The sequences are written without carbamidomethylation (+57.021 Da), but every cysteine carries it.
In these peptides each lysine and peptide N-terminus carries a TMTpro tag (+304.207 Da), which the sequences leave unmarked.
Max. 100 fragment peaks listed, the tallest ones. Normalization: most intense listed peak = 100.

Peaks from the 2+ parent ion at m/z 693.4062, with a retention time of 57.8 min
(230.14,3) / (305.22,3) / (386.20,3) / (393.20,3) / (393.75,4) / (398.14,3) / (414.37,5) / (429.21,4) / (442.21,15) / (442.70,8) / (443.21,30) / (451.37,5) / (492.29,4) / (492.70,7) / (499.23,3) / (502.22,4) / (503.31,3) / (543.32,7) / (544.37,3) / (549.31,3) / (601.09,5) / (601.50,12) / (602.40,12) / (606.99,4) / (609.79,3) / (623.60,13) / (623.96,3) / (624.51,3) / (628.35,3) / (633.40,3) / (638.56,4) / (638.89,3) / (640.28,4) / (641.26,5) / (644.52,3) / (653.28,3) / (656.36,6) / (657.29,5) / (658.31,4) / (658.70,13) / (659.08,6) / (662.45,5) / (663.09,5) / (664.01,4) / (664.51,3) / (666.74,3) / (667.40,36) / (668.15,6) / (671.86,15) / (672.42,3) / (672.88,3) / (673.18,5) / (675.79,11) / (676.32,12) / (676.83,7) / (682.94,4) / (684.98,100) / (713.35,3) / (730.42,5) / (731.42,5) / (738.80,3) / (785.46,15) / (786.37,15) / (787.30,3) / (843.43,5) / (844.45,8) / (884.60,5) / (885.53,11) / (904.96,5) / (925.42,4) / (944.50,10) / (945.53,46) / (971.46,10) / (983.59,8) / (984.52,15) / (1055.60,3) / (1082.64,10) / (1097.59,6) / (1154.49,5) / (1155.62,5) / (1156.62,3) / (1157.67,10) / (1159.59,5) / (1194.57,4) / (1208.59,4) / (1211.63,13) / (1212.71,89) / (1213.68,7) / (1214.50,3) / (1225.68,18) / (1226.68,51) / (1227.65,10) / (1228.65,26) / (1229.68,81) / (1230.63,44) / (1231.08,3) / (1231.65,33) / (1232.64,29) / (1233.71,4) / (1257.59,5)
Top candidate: HTIEVVIDR [0.99]
PTMs: only the fixed ones
Monoisotopic mass: 1384.7999 Da
Error: -1.5 ppm
Protein: UvrABC system protein A (uvrA, A0A291Q5X3)
Protein positions: 199-207
Organism: Streptomyces formicae
Measured neutral mass: 1384.798 Da
Order not fixed by the main ion series: I7-D8
Fragment assignments: 502.22: y4 | 601.50: y5 | 730.42: y6 | 843.43: y7 | 944.50: y8 | 442.21: b1 | 543.32: b2 | 656.36: b3 | 785.46: b4 | 884.60: b5 | 443.21: b5++ | 983.59: b6 | 1211.63: b8 | 386.20: y3-NH3 | 713.35: y6-NH3 | 414.37: a1 | 628.35: a3

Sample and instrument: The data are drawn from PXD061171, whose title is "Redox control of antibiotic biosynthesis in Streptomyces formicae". The sample was prepared from Streptomyces formicae. The sample: material: whole-cell biomass; medium: SFM agar; time: 5 days growth. The enzyme used for digestion was trypsin. MS2 spectra: CID, acquired on Orbitrap Eclipse. The fragment scans are low resolution (about ±0.5 m/z).